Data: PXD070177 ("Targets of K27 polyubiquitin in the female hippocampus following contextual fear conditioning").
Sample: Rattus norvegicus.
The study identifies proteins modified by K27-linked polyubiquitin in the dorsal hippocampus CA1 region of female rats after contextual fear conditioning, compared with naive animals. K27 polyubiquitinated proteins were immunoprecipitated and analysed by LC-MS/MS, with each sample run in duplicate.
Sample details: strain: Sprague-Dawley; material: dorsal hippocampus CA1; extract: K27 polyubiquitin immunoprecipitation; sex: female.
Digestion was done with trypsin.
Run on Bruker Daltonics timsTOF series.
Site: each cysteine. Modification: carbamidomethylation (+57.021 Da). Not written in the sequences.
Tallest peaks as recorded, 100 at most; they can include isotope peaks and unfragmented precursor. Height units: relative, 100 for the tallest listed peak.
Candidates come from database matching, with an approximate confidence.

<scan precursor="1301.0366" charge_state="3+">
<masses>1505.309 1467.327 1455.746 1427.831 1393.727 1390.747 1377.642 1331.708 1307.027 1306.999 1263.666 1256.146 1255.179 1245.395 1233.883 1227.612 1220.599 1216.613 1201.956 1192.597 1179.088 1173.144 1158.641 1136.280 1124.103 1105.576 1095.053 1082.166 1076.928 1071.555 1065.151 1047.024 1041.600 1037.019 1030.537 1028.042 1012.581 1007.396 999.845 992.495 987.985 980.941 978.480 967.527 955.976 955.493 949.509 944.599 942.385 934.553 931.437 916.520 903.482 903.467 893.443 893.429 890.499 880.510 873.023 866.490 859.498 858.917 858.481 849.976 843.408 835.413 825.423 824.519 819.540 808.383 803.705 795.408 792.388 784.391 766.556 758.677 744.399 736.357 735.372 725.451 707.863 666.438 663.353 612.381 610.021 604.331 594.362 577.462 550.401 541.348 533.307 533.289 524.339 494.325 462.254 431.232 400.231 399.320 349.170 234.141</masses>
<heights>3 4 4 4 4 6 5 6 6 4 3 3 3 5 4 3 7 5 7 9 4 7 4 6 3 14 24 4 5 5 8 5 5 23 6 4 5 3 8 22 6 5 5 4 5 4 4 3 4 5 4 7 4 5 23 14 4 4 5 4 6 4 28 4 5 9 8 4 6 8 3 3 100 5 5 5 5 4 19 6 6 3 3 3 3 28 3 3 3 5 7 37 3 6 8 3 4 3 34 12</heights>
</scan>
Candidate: YFSFPGELLMRMLQM[Oxidation]LVLPLIISSLVTGMAALDSK
Confidence in the match: possible
Other candidates: YFSFPGELLM[Oxidation]RMLQMLVLPLIISSLVTGMAALDSK, unlikely; YFSFPGELLMRM[Oxidation]LQMLVLPLIISSLVTGMAALDSK, unlikely
Too few site-determining ions to place the modification firmly.
Precursor neutral mass: 3900.088 Da
Annotation, taking the likeliest candidate: 234.14 = y2, 349.17 = y3, 462.25 = y4, 524.34 = int(PLIIS), 533.29 = y5, 604.33 = y6, 735.37 = y7, 744.40 = y15-H2O++, 784.39 = b13-H2O++, 792.39 = y8, 849.98 = y17-NH3++, 858.48 = y17++, 893.44 = y9, 978.48 = b16-H2O++, 992.50 = y10, 1012.58 = y20-NH3++, 1037.02 = b17++, 1105.58 = y11, 1158.64 = y22++, 1192.60 = y12, 1255.18 = b21++